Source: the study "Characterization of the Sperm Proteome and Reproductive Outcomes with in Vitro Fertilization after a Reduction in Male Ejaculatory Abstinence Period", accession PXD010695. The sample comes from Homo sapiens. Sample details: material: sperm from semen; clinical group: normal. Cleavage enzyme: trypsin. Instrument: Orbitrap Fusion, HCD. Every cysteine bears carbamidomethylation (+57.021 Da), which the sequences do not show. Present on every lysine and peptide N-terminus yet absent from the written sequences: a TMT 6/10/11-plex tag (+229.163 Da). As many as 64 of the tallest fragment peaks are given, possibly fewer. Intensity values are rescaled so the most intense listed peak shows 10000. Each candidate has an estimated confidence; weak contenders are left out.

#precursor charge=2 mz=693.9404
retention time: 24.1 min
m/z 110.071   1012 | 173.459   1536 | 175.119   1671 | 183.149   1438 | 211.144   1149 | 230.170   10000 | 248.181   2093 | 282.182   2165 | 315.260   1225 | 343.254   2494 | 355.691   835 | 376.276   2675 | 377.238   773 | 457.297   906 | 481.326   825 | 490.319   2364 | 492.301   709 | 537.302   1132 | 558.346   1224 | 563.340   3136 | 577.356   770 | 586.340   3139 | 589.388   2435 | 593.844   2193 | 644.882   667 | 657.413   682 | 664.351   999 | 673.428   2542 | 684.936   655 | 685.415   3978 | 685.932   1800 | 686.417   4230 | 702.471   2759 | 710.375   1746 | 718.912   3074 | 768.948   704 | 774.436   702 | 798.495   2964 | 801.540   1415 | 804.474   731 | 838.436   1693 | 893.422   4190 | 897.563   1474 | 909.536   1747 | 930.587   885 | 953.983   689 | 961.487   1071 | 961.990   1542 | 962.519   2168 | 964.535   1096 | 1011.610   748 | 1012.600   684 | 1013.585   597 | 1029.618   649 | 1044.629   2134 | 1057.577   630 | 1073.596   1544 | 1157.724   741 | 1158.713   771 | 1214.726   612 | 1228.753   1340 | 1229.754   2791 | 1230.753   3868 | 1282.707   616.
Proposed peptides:
1. LNEVIVNK (prob. 0.99)
Monoisotopic mass: 1385.8648 Da; Precursor error: +1.0 ppm; Explained intensity: 39%; Bonds covered: 7 of 7; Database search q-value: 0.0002; Protein match: Solute carrier family 12 member 6 (SLC12A6, Q9UHW9); Position in protein: 1090-1097; Residues the ladder does not order: none
Matched peaks:
m/z 110.071   1012 [?] | 173.459   1536 [?] | 175.119   1671 [?] | 183.149   1438 [?] | 211.144   1149 [?] | 230.170   10000 [intact tag] | 248.181   2093 [?] | 282.182   2165 [?] | 315.260   1225 [a(1)] | 343.254   2494 [b(1)] | 355.691   835 [?] | 376.276   2675 [y(1)] | 377.238   773 [?] | 457.297   906 [b(2)] | 481.326   825 [?] | 490.319   2364 [y(2)] | 492.301   709 [?] | 537.302   1132 [?] | 558.346   1224 [a(3)] | 563.340   3136 [?] | 577.356   770 [?] | 586.340   3139 [b(3)] | 589.388   2435 [y(3)] | 593.844   2193 [?] | 644.882   667 [?] | 657.413   682 [a(4)] | 664.351   999 [?] | 673.428   2542 [?] | 684.936   655 [precursor-H2O^2] | 685.415   3978 [b(4)] | 685.932   1800 [?] | 686.417   4230 [?] | 702.471   2759 [y(4)] | 710.375   1746 [?] | 718.912   3074 [?] | 768.948   704 [?] | 774.436   702 [?] | 798.495   2964 [b(5)] | 801.540   1415 [y(5)] | 804.474   731 [?] | 838.436   1693 [?] | 893.422   4190 [?] | 897.563   1474 [b(6)] | 909.536   1747 [?] | 930.587   885 [y(6)] | 953.983   689 [?] | 961.487   1071 [?] | 961.990   1542 [?] | 962.519   2168 [?] | 964.535   1096 [?] | 1011.610   748 [b(7)] | 1012.600   684 [?] | 1013.585   597 [?] | 1029.618   649 [?] | 1044.629   2134 [y(7)] | 1057.577   630 [?] | 1073.596   1544 [?] | 1157.724   741 [?] | 1158.713   771 [?] | 1214.726   612 [?] | 1228.753   1340 [?] | 1229.754   2791 [?] | 1230.753   3868 [?] | 1282.707   616 [?].